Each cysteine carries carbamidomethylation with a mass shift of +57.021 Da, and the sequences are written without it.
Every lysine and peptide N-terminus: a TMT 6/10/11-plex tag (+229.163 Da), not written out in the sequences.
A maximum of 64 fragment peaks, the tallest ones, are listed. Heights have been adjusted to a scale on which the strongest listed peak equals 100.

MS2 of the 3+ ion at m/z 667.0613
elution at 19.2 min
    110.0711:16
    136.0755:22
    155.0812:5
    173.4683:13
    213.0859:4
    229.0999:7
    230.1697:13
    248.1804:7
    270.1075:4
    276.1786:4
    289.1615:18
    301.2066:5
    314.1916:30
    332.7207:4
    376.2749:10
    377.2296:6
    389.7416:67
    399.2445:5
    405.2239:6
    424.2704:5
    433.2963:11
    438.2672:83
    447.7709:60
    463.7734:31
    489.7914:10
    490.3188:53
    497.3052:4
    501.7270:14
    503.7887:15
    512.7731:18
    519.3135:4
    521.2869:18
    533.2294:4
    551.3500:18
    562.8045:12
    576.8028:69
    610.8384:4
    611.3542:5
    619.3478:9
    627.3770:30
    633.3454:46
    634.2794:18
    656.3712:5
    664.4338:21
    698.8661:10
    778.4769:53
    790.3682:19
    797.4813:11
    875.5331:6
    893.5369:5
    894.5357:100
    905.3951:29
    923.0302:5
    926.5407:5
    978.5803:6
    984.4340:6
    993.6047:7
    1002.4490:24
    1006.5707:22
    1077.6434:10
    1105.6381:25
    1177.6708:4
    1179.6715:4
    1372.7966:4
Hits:
1) AHLLNPMVPGLHGGK | secure
Modified residues: only the fixed ones
Monoisotopic mass: 1998.1603 Da
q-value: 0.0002
From protein: Tyrosine--tRNA ligase (CTHT_0045260, G0S9B8)
Location: 208-222
Taxon: Chaetomium thermophilum
Matched peaks:
- 894.5357: y7+
- 438.2672: b2+
- 389.7416: b5++
- 447.7709: y7++
- 490.3188: y3+
- 778.4769: b5+
- 627.3770: y4+
- 314.1916: y4++
- 1105.6381: b8+
- 1006.5707: b7+
- 664.4338: b4+
- 551.3500: b3+
- 110.0711: imm H
- 503.7887: b7++
- 230.1697: whole tag
- 797.4813: y6+
- 433.2963: y2+
- 376.2749: y1+
- 1077.6434: a8+
- 993.6047: y8+
- 229.0999: internal PM
- 405.2239: internal PGLH
- 875.5331: b6+
- 978.5803: a7+
- 399.2445: y6++
- 301.2066: b1+
- 155.0812: internal PG
- 611.3542: y10++
- 276.1786: b3++
- 1372.7966: b11+
- 497.3052: y8++
- 332.7207: b4++

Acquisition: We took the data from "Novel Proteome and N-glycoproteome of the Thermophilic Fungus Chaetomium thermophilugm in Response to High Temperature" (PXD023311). Organism of origin: Thermochaetoides thermophila. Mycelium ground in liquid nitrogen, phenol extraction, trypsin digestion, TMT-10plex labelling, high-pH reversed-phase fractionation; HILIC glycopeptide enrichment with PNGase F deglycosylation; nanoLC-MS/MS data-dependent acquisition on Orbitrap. Conditions of this sample: strain: CGMCC 3.17990; material: mycelium; medium: CCM medium; time: 3 days growth; temperature: 30, 50 and 55 °C mixed in one TMT set; fraction: 15. Proteolysis was carried out with trypsin. The spectra come from Q Exactive Plus, and fragmentation was by HCD.